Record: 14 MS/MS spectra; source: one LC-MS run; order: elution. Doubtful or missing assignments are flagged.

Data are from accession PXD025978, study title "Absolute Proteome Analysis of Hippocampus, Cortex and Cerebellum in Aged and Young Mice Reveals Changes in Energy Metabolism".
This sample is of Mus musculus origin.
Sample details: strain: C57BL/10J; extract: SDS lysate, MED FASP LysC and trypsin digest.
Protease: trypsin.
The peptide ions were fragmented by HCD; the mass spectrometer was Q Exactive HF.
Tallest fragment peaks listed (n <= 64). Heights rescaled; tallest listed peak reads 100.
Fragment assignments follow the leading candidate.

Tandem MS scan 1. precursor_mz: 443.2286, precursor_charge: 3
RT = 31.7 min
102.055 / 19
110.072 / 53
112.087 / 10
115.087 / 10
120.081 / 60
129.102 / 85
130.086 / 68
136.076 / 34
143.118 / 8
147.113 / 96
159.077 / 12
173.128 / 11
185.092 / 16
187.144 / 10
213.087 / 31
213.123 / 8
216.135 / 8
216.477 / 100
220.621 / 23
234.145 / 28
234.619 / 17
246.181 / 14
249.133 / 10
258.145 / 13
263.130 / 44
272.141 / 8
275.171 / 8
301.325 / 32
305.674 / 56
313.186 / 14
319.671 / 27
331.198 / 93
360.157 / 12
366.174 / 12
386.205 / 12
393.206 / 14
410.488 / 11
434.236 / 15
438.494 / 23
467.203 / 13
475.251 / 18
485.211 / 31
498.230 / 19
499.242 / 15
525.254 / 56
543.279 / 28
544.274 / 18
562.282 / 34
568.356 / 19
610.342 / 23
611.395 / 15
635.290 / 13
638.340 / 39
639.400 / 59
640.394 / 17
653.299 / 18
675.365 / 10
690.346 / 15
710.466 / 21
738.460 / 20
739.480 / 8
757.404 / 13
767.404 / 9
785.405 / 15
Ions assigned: [(147.11, "y1 +K"), (234.15, "y2 +S"), (331.20, "y3 +P"), (543.28, "y5 +PD"), (272.14, "y5^2"), (690.35, "y6 +F"), (234.62, "b4^2"), (525.25, "b5 +G"), (263.13, "b5^2"), (638.34, "b6 +I"), (319.67, "b6^2"), (785.41, "b7 +F"), (393.21, "b7^2"), (499.24, "b9^2 +PD"), (129.10, "y1-H2O"), (130.09, "y1-NH3"), (216.14, "y2-H2O"), (313.19, "y3-H2O"), (610.34, "a6"), (185.09, "internal-PS"), (213.09, "internal-PD"), (360.16, "internal-FPD"), (110.07, "immonium H"), (112.09, "immonium R-NH3"), (120.08, "immonium F")]
Assignment: SRSHGIFPDPSK - 0.99
Calculated mass: 1326.6680 Da | Share of listed intensity explained: 52% | Species: Mus musculus

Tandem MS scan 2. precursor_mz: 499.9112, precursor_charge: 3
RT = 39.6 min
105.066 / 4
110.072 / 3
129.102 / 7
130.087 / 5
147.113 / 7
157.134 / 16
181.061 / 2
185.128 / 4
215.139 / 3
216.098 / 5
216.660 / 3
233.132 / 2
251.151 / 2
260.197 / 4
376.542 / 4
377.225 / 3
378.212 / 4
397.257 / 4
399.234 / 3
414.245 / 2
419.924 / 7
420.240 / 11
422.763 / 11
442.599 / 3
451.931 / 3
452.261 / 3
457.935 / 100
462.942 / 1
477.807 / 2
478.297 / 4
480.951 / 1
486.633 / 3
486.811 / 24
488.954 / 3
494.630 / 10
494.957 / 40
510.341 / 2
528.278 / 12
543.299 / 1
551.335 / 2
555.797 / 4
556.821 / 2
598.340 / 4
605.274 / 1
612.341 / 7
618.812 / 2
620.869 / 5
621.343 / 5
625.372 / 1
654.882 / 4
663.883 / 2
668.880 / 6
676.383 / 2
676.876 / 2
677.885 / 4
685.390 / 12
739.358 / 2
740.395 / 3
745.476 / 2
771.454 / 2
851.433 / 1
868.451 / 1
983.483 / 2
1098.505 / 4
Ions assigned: [(147.11, "y1 +K"), (260.20, "y2 +L"), (397.26, "y3 +H"), (510.34, "y4 +I"), (625.37, "y5 +D"), (740.40, "y6 +D"), (868.45, "y7 +Q"), (983.48, "y8 +D"), (1098.51, "y9 +D"), (185.13, "b2 +AL"), (129.10, "y1-H2O"), (130.09, "y1-NH3"), (851.43, "y7-NH3"), (605.27, "y10-NH3^2"), (157.13, "a2"), (110.07, "immonium H")]
Assignment: ALSQDDQDDIHLK - 0.90
Calculated mass: 1496.7107 Da | Share of listed intensity explained: 16% | Species: Mus musculus

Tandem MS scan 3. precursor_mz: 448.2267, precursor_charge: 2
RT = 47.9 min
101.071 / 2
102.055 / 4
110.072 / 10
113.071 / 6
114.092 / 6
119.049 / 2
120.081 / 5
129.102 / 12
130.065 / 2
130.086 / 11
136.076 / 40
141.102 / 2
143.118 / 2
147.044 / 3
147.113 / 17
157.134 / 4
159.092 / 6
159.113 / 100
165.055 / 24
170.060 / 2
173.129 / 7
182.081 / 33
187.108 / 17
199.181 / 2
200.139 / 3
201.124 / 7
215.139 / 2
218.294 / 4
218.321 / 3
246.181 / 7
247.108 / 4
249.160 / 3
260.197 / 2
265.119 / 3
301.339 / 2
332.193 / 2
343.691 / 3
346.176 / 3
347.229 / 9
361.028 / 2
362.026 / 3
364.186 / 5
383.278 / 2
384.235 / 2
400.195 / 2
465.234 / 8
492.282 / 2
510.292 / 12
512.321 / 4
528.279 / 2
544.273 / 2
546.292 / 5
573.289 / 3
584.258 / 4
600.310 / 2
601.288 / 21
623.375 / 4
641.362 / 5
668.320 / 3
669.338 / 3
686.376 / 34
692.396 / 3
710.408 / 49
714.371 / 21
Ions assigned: [(182.08, "y1 +Y"), (668.32, "y6"), (384.24, "b3 +NLR"), (601.29, "b6 +GCG"), (714.37, "b7 +L"), (584.26, "b6-NH3"), (200.14, "a2"), (573.29, "a6"), (686.38, "a7"), (136.08, "immonium Y")]
Assignment: NLRGCGLY - 0.95
Calculated mass: 894.4382 Da | Share of listed intensity explained: 28% | Species: Mus musculus
Probably mixed in: SVSLYTVK, charge 2, m/z 448.76; its peaks: y1 147.11, b2 187.11, y2 246.18, y3 347.23, y4 510.29, y5 623.38, y6 710.41

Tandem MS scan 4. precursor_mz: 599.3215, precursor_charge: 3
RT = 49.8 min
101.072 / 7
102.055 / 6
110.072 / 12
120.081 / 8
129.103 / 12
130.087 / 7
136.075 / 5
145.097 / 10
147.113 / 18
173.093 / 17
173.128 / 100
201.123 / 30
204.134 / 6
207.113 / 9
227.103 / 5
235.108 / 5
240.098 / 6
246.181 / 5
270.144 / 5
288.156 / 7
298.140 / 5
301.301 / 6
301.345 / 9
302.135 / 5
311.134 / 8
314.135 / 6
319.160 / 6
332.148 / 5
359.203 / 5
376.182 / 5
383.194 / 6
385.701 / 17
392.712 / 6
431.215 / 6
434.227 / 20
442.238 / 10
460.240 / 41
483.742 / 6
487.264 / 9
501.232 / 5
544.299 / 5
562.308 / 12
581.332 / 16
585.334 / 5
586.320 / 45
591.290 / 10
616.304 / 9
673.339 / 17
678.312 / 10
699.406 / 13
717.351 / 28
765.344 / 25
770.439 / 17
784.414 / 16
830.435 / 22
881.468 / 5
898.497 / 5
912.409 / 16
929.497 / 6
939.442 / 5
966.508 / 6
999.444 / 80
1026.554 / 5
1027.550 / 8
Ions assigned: [(359.20, "y3 +SPR"), (487.26, "y4 +Q"), (616.30, "y5 +E"), (717.35, "y6 +T"), (830.44, "y7 +I"), (929.50, "y8 +V"), (1026.55, "y9 +P"), (562.31, "y10^2 +P"), (332.15, "b3 +GHH"), (431.22, "b4 +V"), (544.30, "b5 +L"), (673.34, "b6 +E"), (385.70, "b7^2 +P"), (434.23, "b8^2 +P"), (966.51, "b9 +V"), (314.14, "b3-H2O"), (101.07, "immonium Q"), (102.06, "immonium E"), (110.07, "immonium H")]
Assignment: GHHVLEPPVITEQSPR - 0.99
Calculated mass: 1794.9377 Da | Share of listed intensity explained: 24%
Probably mixed in: TVSFSSMPSEK, charge 2, m/z 600.28; its peaks: y1 147.11, b2 201.12, b3 288.16, y4 460.24, y6 678.31, y7 765.34, y8 912.41, y9 999.44

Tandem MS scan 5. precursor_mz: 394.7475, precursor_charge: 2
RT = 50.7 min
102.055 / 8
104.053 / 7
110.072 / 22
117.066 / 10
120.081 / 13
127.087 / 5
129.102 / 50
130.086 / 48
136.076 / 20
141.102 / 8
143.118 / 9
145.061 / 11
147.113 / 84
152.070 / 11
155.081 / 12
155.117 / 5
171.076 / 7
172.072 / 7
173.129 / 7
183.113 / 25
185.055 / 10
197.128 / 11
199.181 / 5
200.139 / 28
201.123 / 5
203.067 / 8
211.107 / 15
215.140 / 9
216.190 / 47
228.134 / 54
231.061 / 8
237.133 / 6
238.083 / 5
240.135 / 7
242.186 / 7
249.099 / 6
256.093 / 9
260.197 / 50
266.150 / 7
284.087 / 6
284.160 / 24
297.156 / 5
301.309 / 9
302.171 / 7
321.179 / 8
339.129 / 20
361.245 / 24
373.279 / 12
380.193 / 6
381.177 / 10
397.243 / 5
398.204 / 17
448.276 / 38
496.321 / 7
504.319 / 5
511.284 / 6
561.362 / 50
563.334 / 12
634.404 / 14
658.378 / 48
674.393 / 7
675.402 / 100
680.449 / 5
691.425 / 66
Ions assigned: [(147.11, "y1 +K"), (260.20, "y2 +L"), (361.25, "y3 +T"), (448.28, "y4 +S"), (561.36, "y5 +L"), (675.40, "y6 +N"), (228.13, "b2 +IN"), (129.10, "y1-H2O"), (130.09, "y1-NH3"), (242.19, "y2-H2O"), (658.38, "y6-NH3"), (211.11, "b2-NH3"), (511.28, "b5-H2O"), (200.14, "a2"), (173.13, "internal-LS-CO"), (183.11, "internal-LS-H2O"), (197.13, "internal-TL-H2O"), (201.12, "internal-LS"), (215.14, "internal-TL"), (284.16, "internal-LST-H2O"), (302.17, "internal-LST")]
Assignment: INLSTLK - 0.99
Calculated mass: 787.4804 Da | Share of listed intensity explained: 59%

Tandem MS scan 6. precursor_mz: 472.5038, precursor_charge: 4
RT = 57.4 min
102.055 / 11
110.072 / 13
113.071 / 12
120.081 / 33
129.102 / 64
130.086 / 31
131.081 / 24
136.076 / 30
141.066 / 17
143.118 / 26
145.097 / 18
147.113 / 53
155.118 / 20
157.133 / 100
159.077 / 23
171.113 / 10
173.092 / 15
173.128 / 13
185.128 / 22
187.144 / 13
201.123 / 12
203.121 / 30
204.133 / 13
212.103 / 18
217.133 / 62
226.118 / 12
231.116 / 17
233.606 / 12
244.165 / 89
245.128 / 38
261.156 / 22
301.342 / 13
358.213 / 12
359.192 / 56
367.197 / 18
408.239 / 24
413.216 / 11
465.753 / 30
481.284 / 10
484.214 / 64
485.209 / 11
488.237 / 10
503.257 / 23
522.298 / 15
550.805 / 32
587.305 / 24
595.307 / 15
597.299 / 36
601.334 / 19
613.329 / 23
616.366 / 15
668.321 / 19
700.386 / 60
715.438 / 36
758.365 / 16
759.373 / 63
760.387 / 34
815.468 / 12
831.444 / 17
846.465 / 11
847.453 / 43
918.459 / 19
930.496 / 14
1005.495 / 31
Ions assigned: [(147.11, "y1 +K"), (261.16, "y2 +N"), (131.08, "y2^2"), (815.47, "y7"), (408.24, "y7^2"), (930.50, "y8 +D"), (465.75, "y8^2"), (522.30, "y9^2 +L"), (550.81, "y10^2 +G"), (601.33, "y11^2 +T"), (129.10, "y1-H2O"), (130.09, "y1-NH3"), (484.21, "b4-H2O"), (597.30, "b5-H2O"), (102.06, "a1")]
Assignment: EDTRLATGLDGVRIENK - 0.90
Calculated mass: 1885.9858 Da | Share of listed intensity explained: 26% | Species: Mus musculus

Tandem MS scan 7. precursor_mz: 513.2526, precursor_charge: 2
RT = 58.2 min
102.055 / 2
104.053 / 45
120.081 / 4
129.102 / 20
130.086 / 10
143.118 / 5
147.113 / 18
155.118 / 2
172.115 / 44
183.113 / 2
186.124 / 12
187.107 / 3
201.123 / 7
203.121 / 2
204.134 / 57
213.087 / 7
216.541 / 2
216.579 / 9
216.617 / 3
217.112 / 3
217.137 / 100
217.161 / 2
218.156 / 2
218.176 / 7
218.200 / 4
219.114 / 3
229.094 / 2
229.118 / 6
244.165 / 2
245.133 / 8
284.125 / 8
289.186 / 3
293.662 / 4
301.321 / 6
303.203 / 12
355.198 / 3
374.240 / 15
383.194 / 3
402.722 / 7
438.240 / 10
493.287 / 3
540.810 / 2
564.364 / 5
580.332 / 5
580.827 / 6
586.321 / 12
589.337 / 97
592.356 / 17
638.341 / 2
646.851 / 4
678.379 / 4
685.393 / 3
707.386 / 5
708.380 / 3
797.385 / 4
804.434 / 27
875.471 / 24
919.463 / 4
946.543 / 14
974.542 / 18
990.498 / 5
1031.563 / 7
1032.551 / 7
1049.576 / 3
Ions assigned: [(147.11, "y1 +K"), (797.39, "y7"), (229.12, "b2 +VE"), (129.10, "y1-H2O"), (130.09, "y1-NH3"), (201.12, "a2"), (102.06, "immonium E"), (120.08, "immonium F")]
Assignment: VEFLECSAK - 0.45

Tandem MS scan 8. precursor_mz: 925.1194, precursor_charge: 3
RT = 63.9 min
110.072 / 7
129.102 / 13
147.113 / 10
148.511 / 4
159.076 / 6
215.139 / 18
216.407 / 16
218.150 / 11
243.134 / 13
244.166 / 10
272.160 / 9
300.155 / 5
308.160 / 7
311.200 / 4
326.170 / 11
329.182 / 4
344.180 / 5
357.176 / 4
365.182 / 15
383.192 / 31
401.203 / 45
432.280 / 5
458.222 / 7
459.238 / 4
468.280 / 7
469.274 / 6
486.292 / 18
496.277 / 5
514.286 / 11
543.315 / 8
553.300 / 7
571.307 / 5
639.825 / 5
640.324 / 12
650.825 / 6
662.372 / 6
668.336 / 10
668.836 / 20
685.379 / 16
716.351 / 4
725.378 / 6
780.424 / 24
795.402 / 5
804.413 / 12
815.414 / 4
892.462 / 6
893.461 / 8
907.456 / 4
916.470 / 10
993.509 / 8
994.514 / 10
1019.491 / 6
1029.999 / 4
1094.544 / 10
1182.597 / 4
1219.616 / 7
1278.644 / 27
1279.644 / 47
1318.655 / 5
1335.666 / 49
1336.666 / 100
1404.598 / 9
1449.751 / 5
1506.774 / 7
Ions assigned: no assignments
Assignment: none found
Seems to contain ions of: EITGIGPSTTTETETIAK, charge 2, m/z 924.98; its peaks: y1 147.11, y2 218.15, b2 243.13, b3 344.18, b4 401.20, y4 432.28, b5 514.29, b6 571.31, y6 662.37, y8 892.46, y9 993.51, y12 1278.64, y13 1335.67

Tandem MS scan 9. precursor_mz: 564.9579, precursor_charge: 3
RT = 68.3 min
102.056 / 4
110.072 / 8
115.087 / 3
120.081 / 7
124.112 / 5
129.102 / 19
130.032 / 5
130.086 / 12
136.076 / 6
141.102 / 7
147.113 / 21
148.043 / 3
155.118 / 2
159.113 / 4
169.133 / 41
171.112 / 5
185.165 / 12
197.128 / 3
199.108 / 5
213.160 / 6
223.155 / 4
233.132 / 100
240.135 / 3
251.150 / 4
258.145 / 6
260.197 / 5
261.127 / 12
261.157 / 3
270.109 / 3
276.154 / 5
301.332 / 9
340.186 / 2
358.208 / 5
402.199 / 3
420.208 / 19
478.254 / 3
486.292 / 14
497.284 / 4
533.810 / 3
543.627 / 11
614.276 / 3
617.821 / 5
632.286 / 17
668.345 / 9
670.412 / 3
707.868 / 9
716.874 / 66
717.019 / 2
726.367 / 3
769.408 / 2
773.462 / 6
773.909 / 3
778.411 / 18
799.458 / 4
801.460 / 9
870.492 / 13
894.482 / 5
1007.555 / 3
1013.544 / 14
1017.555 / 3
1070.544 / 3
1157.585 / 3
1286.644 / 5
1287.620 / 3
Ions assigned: [(147.11, "y1 +K"), (276.15, "y2 +E"), (420.21, "y4 +GS"), (632.29, "y6 +PD"), (617.82, "y11^2"), (668.35, "y12^2 +T"), (716.87, "y13^2 +P"), (478.25, "y13^3"), (261.13, "b2 +M[+15.9949]L"), (129.10, "y1-H2O"), (130.09, "y1-NH3"), (258.15, "y2-H2O"), (402.20, "y4-H2O"), (614.28, "y6-H2O"), (1070.54, "y10-NH3"), (707.87, "y13-H2O^2"), (197.13, "b2-CH4SO"), (233.13, "a2"), (543.63, "parent-CH4SO^3"), (171.11, "internal-PT-CO"), (199.11, "internal-PT"), (270.11, "internal-PDG"), (102.06, "immonium E"), (120.08, "immonium F")]
Assignment: M[+15.9949]LPTFVRSIPDGSEK - 0.99
Calculated mass: 1691.8553 Da | Share of listed intensity explained: 58% | Species: Mus musculus
Probably mixed in: VLSVDTALSIQAHPNK, charge 3, m/z 564.98; its peaks: b2 213.16, y2 261.16, y3 358.21, b8 799.46, y8 894.48, y9 1007.56

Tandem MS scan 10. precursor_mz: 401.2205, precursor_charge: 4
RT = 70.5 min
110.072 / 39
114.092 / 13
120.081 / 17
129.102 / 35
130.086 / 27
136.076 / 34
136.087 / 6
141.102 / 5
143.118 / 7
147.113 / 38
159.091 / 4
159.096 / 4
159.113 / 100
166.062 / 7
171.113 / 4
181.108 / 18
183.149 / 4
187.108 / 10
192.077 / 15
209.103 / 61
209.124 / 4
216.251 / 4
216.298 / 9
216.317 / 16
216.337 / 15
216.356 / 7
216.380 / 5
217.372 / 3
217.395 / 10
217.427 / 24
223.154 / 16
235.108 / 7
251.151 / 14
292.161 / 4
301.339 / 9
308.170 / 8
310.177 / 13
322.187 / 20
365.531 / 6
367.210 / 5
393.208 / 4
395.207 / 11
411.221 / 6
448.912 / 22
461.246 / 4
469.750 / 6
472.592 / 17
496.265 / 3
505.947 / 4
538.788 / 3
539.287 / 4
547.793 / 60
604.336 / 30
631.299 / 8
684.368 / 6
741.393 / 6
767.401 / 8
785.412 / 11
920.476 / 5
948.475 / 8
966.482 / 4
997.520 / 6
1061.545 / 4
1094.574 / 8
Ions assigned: [(147.11, "y1 +K"), (310.18, "y2 +Y"), (411.22, "y3 +T"), (997.52, "y7"), (1094.57, "y8 +P"), (547.79, "y8^2"), (365.53, "y8^3"), (604.34, "y9^2 +L"), (448.91, "y10^3 +H"), (472.59, "y11^3 +A"), (187.11, "b2 +SV"), (395.21, "b4 +AH"), (129.10, "y1-H2O"), (130.09, "y1-NH3"), (393.21, "y3-H2O"), (538.79, "y8-H2O^2"), (539.29, "y8-NH3^2"), (1061.55, "b9-NH3"), (159.11, "a2"), (367.21, "a4"), (143.12, "internal-VA-CO"), (171.11, "internal-VA"), (181.11, "internal-AH-CO"), (209.10, "internal-AH"), (223.15, "internal-HL-CO"), (251.15, "internal-HL"), (308.17, "internal-VAH"), (322.19, "internal-AHL"), (684.37, "internal-PWRML"), (785.41, "internal-PWRMLT"), (110.07, "immonium H"), (136.08, "immonium Y"), (159.09, "immonium W")]
Assignment: SVAHLPWRMLTYK - 0.99
Calculated mass: 1600.8548 Da | Share of listed intensity explained: 73% | Species: Mus musculus

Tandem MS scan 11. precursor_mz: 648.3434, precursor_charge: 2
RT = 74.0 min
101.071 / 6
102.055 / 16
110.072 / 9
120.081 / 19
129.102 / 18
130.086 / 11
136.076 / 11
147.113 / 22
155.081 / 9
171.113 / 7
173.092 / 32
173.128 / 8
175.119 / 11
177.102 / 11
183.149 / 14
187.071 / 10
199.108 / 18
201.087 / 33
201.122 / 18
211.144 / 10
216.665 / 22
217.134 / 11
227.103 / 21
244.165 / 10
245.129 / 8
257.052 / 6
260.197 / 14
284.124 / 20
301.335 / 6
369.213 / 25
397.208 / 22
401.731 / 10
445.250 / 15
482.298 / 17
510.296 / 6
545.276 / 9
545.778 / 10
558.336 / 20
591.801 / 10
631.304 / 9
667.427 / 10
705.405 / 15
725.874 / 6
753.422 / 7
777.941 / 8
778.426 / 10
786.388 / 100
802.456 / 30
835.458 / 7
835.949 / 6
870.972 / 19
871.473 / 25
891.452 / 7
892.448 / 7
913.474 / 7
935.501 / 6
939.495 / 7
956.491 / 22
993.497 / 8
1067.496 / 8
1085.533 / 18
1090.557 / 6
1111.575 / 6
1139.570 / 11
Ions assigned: [(175.12, "y1 +R"), (786.39, "y6"), (956.49, "y8 +GI"), (1085.53, "y9 +E"), (591.80, "y10^2 +P"), (211.14, "b2 +LP"), (397.21, "b4 +EG"), (510.30, "b5 +I"), (183.15, "a2"), (369.21, "a4"), (482.30, "a5"), (284.12, "internal-PEG"), (101.07, "immonium Q"), (102.06, "immonium E")]
Assignment: LPEGIPEQWAR - 0.99
Calculated mass: 1294.6670 Da | Share of listed intensity explained: 32% | Species: Mus musculus
Probably mixed in: AEADLVRGTPEPFLAQAR, charge 3, m/z 647.68; its peaks: b2 201.09, y4 445.25, y5 558.34, y6 705.41, y7 802.46, b9 913.47, b11 1139.57

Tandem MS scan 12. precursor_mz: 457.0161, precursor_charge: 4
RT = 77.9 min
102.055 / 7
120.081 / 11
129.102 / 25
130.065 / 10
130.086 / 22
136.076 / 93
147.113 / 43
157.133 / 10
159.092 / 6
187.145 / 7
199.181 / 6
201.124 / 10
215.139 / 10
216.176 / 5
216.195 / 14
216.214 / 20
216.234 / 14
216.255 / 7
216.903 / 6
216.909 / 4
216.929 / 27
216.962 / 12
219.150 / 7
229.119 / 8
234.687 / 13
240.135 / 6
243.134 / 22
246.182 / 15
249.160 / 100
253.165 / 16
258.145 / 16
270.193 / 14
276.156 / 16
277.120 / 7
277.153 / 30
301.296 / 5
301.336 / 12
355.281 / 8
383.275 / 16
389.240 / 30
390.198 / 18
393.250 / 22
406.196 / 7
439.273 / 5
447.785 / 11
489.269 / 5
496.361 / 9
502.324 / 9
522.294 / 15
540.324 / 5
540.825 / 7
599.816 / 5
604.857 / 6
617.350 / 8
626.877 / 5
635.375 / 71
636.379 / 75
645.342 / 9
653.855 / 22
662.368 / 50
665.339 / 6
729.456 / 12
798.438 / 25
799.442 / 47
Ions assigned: [(147.11, "y1 +K"), (276.16, "y2 +E"), (389.24, "y3 +L"), (502.32, "y4 +I"), (617.35, "y5 +D"), (270.19, "b2 +LR"), (383.28, "b3 +I"), (496.36, "b4 +L"), (447.79, "b7^2 +NQR"), (540.83, "b8^2 +W"), (604.86, "b9^2 +Q"), (662.37, "b10^2 +D"), (129.10, "y1-H2O"), (130.09, "y1-NH3"), (258.15, "y2-H2O"), (599.82, "y9-NH3^2"), (253.17, "b2-NH3"), (439.27, "b7-NH3^2"), (653.86, "b10-NH3^2"), (355.28, "a3"), (102.06, "immonium E"), (159.09, "immonium W")]
Assignment: LRILNQRWQDILEK - 0.99
Calculated mass: 1824.0370 Da | Share of listed intensity explained: 30% | Species: Mus musculus
Probably mixed in: LYIEFVK, charge 2, m/z 456.26; its peaks: y2 246.18, b2 277.15, y3 393.25, y4 522.29, y5 635.38, y6 798.44

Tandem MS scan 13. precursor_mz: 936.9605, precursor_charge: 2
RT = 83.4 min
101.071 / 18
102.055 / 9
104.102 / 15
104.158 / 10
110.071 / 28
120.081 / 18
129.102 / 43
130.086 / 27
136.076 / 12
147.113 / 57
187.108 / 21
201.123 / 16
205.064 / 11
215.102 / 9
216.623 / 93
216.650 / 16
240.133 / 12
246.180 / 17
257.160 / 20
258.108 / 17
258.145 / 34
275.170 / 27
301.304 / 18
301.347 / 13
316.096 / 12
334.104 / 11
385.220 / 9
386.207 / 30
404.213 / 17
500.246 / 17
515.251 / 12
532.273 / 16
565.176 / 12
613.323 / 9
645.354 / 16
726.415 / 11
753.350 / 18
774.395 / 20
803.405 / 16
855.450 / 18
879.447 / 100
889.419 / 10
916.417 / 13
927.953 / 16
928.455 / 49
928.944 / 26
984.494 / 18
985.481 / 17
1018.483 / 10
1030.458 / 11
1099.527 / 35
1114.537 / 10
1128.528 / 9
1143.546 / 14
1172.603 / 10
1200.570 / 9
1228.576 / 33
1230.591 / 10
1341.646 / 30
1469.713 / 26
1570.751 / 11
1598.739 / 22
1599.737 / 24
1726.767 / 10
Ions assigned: [(147.11, "y1 +K"), (275.17, "y2 +Q"), (404.21, "y3 +E"), (532.27, "y4 +Q"), (645.35, "y5 +L"), (774.40, "y6 +E"), (889.42, "y7 +D"), (1018.48, "y8 +E"), (879.45, "y14^2"), (385.22, "b3 +DIR"), (500.25, "b4 +D"), (613.32, "b5 +L"), (726.42, "b6 +L"), (855.45, "b7 +E"), (984.49, "b8 +E"), (1099.53, "b9 +D"), (1228.58, "b10 +E"), (1341.65, "b11 +L"), (1469.71, "b12 +Q"), (1598.74, "b13 +E"), (129.10, "y1-H2O"), (130.09, "y1-NH3"), (257.16, "y2-H2O"), (258.15, "y2-NH3"), (386.21, "y3-H2O"), (515.25, "y4-NH3"), (201.12, "a2"), (1200.57, "a10"), (1570.75, "a13"), (927.95, "parent-H2O^2"), (928.46, "parent-NH3^2"), (258.11, "internal-QE"), (101.07, "immonium Q"), (102.06, "immonium E"), (1599.74, "b13 13C")]
Assignment: DIRDLLEEDELQEQK - 0.99
Calculated mass: 1871.9113 Da | Share of listed intensity explained: 63% | Species: Mus musculus

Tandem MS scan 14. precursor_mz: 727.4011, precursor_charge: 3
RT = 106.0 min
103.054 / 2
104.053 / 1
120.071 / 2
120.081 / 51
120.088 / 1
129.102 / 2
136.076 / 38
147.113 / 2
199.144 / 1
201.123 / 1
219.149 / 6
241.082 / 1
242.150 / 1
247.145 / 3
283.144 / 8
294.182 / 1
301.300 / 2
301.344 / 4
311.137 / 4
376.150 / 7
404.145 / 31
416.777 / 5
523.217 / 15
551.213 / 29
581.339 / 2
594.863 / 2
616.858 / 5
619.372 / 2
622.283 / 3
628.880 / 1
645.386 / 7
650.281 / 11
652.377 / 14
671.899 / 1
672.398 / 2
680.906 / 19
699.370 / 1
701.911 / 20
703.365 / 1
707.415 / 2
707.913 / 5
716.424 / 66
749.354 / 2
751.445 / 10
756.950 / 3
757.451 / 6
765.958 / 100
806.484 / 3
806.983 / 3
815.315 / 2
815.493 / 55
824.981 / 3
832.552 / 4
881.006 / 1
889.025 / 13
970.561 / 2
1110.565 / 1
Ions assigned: [(147.11, "y1 +K"), (294.18, "y2 +F"), (832.55, "y6"), (416.78, "y6^2"), (594.86, "y9^2 +LQD"), (645.39, "y10^2 +T"), (680.91, "y11^2 +A"), (716.42, "y12^2 +A"), (765.96, "y13^2 +V"), (815.49, "y14^2 +V"), (889.03, "y15^2 +F"), (970.56, "y16^2 +Y"), (241.08, "b2 +[-17.0265]-QE"), (404.15, "b3 +Y"), (551.21, "b4 +F"), (650.28, "b5 +V"), (749.35, "b6 +V"), (129.10, "y1-H2O"), (671.90, "y11-H2O^2"), (672.40, "y11-NH3^2"), (707.42, "y12-H2O^2"), (707.91, "y12-NH3^2"), (756.95, "y13-H2O^2"), (757.45, "y13-NH3^2"), (806.48, "y14-H2O^2"), (806.98, "y14-NH3^2"), (376.15, "a3"), (523.22, "a4"), (622.28, "a5"), (199.14, "internal-VV"), (219.15, "internal-FV-CO"), (242.15, "internal-LQ"), (247.15, "internal-FV"), (283.14, "internal-YF-CO"), (311.14, "internal-YF"), (120.08, "immonium F"), (136.08, "immonium Y")]
Assignment: [-17.0265]-QEYFVVAATLQDIIRRFK - 0.99
Calculated mass: 2179.1790 Da | Share of listed intensity explained: 87%